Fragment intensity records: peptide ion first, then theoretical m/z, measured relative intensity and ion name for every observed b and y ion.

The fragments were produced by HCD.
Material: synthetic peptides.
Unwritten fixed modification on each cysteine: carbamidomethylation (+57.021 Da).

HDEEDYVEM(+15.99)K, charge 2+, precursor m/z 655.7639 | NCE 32
147.113 274 y1
253.093 999 b2
294.148 670 y2
382.136 187 b3
423.191 209 y3
444.672 55 b7++
509.193 33 b8++
511.178 187 b4
522.259 99 y4
626.205 626 b5
685.323 132 y5
789.269 779 b6
800.349 44 y6
888.337 604 b7
929.392 44 y7
1017.380 604 b8
1058.435 154 y8
1164.415 44 b9
1173.462 241 y9

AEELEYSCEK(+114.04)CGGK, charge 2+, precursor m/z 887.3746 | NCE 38
147.113 40 y1
201.087 999 b2
204.134 70 y2
261.156 130 y3
330.130 629 b3
421.186 519 y4
443.214 90 b4
476.702 10 y7++
520.218 10 y8++
572.256 20 b5
663.324 340 y5
792.367 130 y6
952.398 170 y7
1039.430 400 y8
1202.493 290 y9
1331.536 120 y10
1444.620 30 y11

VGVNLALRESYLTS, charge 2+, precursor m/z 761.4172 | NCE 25
106.050 20 y1
157.097 70 b2
207.098 999 y2
256.166 100 b3
320.182 190 y3
370.208 150 b4
412.261 10 b8++
476.782 30 b9++
483.293 160 b5
520.298 230 b10++
554.330 130 b6
601.830 509 b11++
633.838 10 y11++
658.372 410 b12++
667.414 60 b7
683.372 20 y12++
699.320 20 y6
708.896 699 b13++
823.515 120 b8
855.421 230 y7
952.557 130 b9
968.505 300 y8
1039.542 789 y9
1152.626 160 y10
1202.653 849 b11
1266.669 200 y11
1315.737 819 b12
1422.759 30 y13

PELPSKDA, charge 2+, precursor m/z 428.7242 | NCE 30
205.082 110 y2
227.103 999 b2
259.134 20 y5++
326.687 10 b6++
333.177 150 y3
340.187 270 b3
384.200 170 b7++
420.209 130 y4
437.239 20 b4
517.262 849 y5
524.271 40 b5
630.346 400 y6
759.388 110 y7

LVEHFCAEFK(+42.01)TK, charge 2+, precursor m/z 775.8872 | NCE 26
147.113 150 y1
213.160 190 b2
248.160 300 y2
342.202 70 b3
418.266 170 y3
479.261 330 b4
565.334 260 y4
605.290 999 y9++
626.330 330 b5
652.311 30 b10++
669.811 719 y10++
694.377 100 y5
702.834 30 b11++
719.345 210 y11++
765.414 180 y6
786.360 100 b6
857.397 90 b7
925.445 679 y7
986.440 160 b8
1072.513 849 y8
1133.508 160 b9
1209.572 250 y9
1303.614 220 b10
1338.615 170 y10
1404.662 30 b11

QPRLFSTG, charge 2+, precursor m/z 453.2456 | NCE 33
177.087 999 y2
264.119 67 y3
382.220 83 b3
389.216 67 y7++
415.730 100 b7++
495.304 67 b4
642.372 166 b5
680.373 150 y6
729.404 266 b6
777.425 300 y7

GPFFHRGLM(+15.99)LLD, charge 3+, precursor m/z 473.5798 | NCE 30
134.045 160 y1
155.081 40 b2
247.129 30 y2
302.150 30 b3
456.746 170 b8++
530.263 999 b9++
586.277 20 b5
586.805 310 b10++
643.347 10 b11++
912.484 10 b8
1059.519 20 b9

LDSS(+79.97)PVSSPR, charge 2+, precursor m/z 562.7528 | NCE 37
175.119 270 y1
229.118 490 b2
272.172 210 y2
321.682 160 y6++
359.204 230 y3
446.236 969 y4
545.304 539 y5
642.357 999 y6
1011.414 60 y9

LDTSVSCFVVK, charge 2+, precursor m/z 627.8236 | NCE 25
147.113 120 y1
229.118 450 b2
246.181 110 y2
330.166 160 b3
345.250 50 y3
417.198 50 b4
419.728 30 y7++
463.244 10 y8++
492.318 50 y4
513.768 210 y9++
516.266 70 b5
603.298 10 b6
652.349 140 y5
739.381 999 y6
763.329 20 b7
838.449 450 y7
925.481 400 y8
1026.529 460 y9
1108.534 10 b10
1141.556 170 y10

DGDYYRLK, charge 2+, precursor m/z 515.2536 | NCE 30
147.113 150 y1
173.056 320 b2
260.197 70 y2
288.083 549 b3
371.716 490 y5++
416.298 220 y3
429.229 350 y6++
451.146 50 b4
457.740 999 y7++
579.361 729 y4
742.425 639 y5
770.310 140 b6
857.452 240 y6
883.394 100 b7
914.473 40 y7

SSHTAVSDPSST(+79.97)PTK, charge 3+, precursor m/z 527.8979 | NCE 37
147.113 500 y1
312.130 420 b3
345.213 999 y3
399.176 659 y7++
413.178 529 b4
484.215 809 b5
583.283 529 b6
613.259 200 y5
700.291 609 y6
785.342 320 b8
797.344 480 y7

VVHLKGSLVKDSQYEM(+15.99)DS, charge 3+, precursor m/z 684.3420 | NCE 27
106.050 239 y1
199.144 156 b2
221.077 947 y2
336.203 562 b3
368.112 645 y3
417.763 83 b8++
449.287 281 b4
467.298 114 b9++
497.155 125 y4
531.345 125 b10++
577.382 94 b5
588.859 156 b11++
632.375 125 b12++
634.404 42 b6
660.218 135 y5
696.404 562 b13++
721.436 52 b7
777.936 645 b14++
834.520 114 b8
842.457 999 b15++
858.411 31 y15++
915.975 583 b16++
926.941 135 y16++
933.588 395 b9
973.488 208 b17++
1118.431 83 y9